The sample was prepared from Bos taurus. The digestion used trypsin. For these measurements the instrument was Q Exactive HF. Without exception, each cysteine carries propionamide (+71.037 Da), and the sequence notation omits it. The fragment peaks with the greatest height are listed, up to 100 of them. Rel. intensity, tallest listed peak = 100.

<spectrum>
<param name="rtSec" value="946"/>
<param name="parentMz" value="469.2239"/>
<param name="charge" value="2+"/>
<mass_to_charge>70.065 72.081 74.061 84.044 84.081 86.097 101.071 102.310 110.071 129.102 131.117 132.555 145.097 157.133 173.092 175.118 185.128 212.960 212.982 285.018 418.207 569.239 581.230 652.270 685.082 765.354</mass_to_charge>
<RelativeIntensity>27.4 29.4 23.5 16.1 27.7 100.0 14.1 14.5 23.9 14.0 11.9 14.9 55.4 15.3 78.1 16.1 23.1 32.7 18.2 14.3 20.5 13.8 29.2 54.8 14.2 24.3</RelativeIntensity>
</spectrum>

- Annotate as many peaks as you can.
  * 175.12 = y1
* 418.21 = y4
* 581.23 = y5
* 652.27 = y6
* 765.35 = y7
* 173.09 = b2
* 74.06 = a1
* 145.10 = a2
* 157.13 = internal AL-CO
* 185.13 = internal AL
* 86.10 = L/I immonium

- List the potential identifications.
  TALAM[+31.9898]GADR [high]